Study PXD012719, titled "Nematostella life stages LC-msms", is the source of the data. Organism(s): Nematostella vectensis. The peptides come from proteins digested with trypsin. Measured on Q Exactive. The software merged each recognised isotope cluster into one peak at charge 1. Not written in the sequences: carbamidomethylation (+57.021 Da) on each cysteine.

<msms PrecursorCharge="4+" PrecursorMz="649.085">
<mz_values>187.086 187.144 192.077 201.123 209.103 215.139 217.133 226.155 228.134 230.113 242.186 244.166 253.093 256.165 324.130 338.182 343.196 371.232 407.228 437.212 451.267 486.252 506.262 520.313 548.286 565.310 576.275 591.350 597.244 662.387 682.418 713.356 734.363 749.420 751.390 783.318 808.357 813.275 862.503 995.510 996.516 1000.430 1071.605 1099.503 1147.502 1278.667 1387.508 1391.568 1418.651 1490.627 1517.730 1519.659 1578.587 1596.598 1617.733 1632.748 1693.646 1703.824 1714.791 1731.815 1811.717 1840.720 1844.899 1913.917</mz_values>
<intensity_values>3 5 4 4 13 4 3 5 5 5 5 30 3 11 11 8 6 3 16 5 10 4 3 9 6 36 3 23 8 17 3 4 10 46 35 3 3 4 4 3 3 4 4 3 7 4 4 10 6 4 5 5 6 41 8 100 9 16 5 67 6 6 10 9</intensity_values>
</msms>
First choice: LKEDFGDDNIRDVDVLSAALYPK
Posterior probability: 99%
Formula: C115H181N29O39; Theoretical neutral mass: 2592.3071 Da; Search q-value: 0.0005; Protein: Pyruvate carboxylase (NEMVEDRAFT_v1g159334, A7RIZ0); Species: Nematostella vectensis; Precursor neutral mass: 2592.311 Da
Annotated peaks:
201.123 internal LS
226.155 y2-H2O
228.134 internal NI
230.113 internal SAA
242.186 b2
244.166 y2
256.165 internal AAL
343.196 internal LSAA
371.232 b3
407.228 y3
486.252 b4
520.313 y4
591.350 y5
662.387 y6
749.420 y7
808.357 b14-NH3^2+
862.503 y8
1418.651 b12
1517.730 b13
1632.748 b14
1703.824 a15
1714.791 b15-NH3
1731.815 b15
1844.899 b16
1913.917 b17-H2O